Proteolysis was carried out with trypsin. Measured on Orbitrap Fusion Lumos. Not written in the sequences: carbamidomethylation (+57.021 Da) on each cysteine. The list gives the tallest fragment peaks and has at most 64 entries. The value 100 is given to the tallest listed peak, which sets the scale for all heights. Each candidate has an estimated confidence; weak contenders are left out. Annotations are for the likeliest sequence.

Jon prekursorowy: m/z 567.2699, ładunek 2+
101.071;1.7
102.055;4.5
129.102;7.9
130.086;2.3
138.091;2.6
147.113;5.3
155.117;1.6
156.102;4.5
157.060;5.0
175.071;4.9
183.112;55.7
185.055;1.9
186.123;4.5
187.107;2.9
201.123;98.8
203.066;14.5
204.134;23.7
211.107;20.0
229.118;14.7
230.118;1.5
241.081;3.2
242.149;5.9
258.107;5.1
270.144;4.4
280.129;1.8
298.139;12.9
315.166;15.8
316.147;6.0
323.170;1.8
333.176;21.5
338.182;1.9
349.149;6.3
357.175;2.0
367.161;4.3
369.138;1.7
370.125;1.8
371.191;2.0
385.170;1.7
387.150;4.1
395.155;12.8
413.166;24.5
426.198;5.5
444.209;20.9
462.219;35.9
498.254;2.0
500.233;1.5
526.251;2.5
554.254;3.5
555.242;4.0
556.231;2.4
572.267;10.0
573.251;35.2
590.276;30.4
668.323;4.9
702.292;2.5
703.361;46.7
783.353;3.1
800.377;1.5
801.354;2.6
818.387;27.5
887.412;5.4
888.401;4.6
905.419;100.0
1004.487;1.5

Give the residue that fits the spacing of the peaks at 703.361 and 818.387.
The gap comes to 115.026. The residue that fits is aspartate (D), residue mass 115.027.

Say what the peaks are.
{"y8": 905.42, "a2": 201.12, "y6": 703.36, "y4": 462.22, "y5-NH3": 573.25, "y5": 590.28, "y7": 818.39, "b4-H2O": 413.17, "y2": 204.13, "y3": 333.18, "y4-H2O": 444.21, "b2-H2O": 211.11, "y3-H2O": 315.17, "b2": 229.12, "int SD": 203.07, "b3-H2O": 298.14, "y5-H2O": 572.27, "y1-H2O": 129.10, "b3": 316.15, "int LQ": 242.15, "y8-H2O": 887.41, "y1": 147.11, "int QE": 258.11, "int SD-CO": 175.07, "y2-H2O": 186.12, "a1": 102.06, "int QEE": 387.15, "b7-H2O": 783.35, "y2-NH3": 187.11, "b7": 801.35, "b5-H2O": 526.25, "y1-NH3": 130.09, "int DLQ": 357.18, "int LQE": 371.19, "int SD-H2O": 185.06, "int QEE-H2O": 369.14, "Q immonium": 101.07, "int LQEE": 500.23, "y7-H2O": 800.38, "y9": 1004.49}

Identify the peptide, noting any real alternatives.
EVSDLQEEGK (0.99)

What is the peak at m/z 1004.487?
The ion observed at m/z 1004.487 is y9. It represents the last 9 residues (VSDLQEEGK), charge 1+.

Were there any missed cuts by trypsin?
No site was missed.